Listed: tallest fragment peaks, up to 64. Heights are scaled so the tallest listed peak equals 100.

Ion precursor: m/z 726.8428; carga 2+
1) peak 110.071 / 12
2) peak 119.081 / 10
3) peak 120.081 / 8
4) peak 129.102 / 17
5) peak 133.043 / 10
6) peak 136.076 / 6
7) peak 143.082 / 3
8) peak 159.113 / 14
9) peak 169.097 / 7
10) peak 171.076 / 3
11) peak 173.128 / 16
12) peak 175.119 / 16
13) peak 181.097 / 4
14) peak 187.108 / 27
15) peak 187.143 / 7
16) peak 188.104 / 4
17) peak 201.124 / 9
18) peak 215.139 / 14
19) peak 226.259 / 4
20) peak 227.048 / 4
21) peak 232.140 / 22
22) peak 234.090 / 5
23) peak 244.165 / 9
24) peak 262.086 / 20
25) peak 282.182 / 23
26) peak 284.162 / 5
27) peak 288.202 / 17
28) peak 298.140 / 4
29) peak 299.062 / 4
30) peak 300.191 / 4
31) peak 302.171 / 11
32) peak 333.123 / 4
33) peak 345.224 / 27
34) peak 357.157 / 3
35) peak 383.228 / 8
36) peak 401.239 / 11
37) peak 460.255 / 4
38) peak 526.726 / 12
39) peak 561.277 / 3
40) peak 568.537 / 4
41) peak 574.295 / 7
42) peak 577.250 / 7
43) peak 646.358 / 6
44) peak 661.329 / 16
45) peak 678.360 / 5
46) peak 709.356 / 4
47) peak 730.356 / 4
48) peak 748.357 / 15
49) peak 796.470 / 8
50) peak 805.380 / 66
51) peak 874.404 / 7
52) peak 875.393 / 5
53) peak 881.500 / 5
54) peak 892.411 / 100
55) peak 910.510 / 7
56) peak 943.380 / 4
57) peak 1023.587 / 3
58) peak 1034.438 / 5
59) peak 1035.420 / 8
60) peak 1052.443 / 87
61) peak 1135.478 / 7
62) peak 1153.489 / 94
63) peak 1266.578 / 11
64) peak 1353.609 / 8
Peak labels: y1 175.119, y2 232.140, y3 345.224, y4 460.255, y5 574.295, y6 661.329, y7 748.357, y8 805.380, y9 892.411, y10 1052.443, y10++ 526.726, y11 1153.489, y11++ 577.250, y12 1266.578, y13 1353.609, b2 187.108, b3 300.191, b4 401.239, y7-H2O 730.356, y9-H2O 874.404, y9-NH3 875.393, y10-H2O 1034.438, y10-NH3 1035.420, y11-H2O 1135.478, b2-H2O 169.097, b3-H2O 282.182, b4-H2O 383.228, a2 159.113, internal-SI-CO 173.128, internal-IT-CO 187.143, internal-SI 201.124, internal-IT 215.139, internal-TC(+57.02)-CO 234.090, internal-TC(+57.02) 262.086, internal-SIT-H2O 284.162, internal-SIT 302.171, imm(C(cam)) 133.043
Top hit: VSITC(+57.02)SGSSNN(+0.98)IGR
Probability correct: 95%
Next best: none close
Modified residues: carbamidomethylation on C5 and deamidation on N11
Monoisotopic mass: 1451.6675 Da
Error: +2.5 ppm
Intensity explained: 81%
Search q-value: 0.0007
Observed mass: 1451.671 Da
Residues the ladder does not order: none

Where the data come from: Protein digestion was performed with trypsin. Recorded on Orbitrap Exploris 480.